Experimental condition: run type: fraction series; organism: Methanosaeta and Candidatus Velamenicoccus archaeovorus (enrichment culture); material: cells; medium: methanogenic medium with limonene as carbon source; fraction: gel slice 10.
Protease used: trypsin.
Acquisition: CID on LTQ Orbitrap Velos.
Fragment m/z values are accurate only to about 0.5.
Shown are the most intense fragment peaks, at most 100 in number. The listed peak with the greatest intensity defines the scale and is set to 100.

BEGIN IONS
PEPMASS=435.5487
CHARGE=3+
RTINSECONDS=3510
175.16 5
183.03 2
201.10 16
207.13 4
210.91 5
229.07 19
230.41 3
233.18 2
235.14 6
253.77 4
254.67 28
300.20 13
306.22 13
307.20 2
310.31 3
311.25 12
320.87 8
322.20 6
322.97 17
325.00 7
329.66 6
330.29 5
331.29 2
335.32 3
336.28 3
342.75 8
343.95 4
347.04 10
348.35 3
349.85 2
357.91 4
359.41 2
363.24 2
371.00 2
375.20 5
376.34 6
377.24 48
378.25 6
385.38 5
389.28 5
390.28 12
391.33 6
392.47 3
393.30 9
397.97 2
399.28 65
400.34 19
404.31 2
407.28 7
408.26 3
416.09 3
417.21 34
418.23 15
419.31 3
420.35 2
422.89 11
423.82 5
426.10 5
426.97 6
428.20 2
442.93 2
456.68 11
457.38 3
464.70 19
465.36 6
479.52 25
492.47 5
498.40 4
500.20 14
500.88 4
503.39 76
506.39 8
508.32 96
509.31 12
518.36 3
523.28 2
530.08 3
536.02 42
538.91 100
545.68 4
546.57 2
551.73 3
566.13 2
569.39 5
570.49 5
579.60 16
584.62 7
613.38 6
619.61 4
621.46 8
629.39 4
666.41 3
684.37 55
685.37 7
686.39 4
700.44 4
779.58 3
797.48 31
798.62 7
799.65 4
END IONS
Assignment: DLAPTDAIMAMR
Probability correct: 99%
Error: -1.7 ppm | Share of listed intensity explained: 60% | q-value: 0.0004 | Observed mass: 1303.624 Da | Order taken from the database: D1-L2, P4-T5
Peak annotations: 175.16: y1+ | 306.22: y2+ | 377.24: y3+ | 508.32: y4+ | 254.67: y4++ | 621.46: y5+ | 311.25: y5++ | 347.04: y6++ | 503.39: y9++ | 538.91: y10++ | 229.07: b2+ | 300.20: b3+ | 498.40: b5+ | 613.38: b6+ | 684.37: b7+ | 797.48: b8+ | 399.28: b8++ | 464.70: b9++ | 500.20: b10++ | 390.28: b8-H2O++ | 201.10: a2+ | 378.25: y3+ isotope | 509.31: y4+ isotope | 685.37: b7+ isotope | 798.62: b8+ isotope